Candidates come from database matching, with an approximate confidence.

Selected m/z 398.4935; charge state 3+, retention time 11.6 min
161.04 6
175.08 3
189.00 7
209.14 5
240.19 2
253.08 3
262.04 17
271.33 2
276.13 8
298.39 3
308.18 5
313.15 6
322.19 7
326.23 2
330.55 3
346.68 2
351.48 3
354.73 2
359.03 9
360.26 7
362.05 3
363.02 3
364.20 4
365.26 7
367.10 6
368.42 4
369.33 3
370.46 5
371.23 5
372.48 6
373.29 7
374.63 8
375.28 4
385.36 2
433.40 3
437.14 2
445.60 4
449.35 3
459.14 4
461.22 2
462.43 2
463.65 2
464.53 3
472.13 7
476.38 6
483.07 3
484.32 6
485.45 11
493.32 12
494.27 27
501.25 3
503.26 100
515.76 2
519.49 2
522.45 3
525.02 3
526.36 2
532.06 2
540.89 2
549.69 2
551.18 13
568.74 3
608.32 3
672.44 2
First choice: GMDHTTC[Carbamidomethyl]ESR, 99%
Modified residues: carbamidomethylation on C7 | Calculated monoisotopic mass: 1192.4601 Da | Mass error: -1.2 ppm | Cleavages seen: 4 of 9 | Species: Mus musculus | Neutral mass: 1192.459 Da | Order not shown by the fragments: G1-M2, D3-T6, C7-E8
Assigned peaks:
  175.08 y1
  262.04 y2
  551.18 y4
  503.26 y8²⁺
  189.00 b2
  494.27 y8-H2O²⁺
  276.13 a3 or y4²⁺

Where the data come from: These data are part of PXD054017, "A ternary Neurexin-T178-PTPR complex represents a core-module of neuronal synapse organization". Species in the dataset: Mus musculus and Rattus norvegicus. Recorded for this sample: material: brain membrane fraction; treatment: affinity purification with anti-NRX1-3; method: Orbitrap Elite, CID top10. Enzyme used for proteolysis: trypsin. Fragment masses are of low resolution, good to about 0.5 m/z.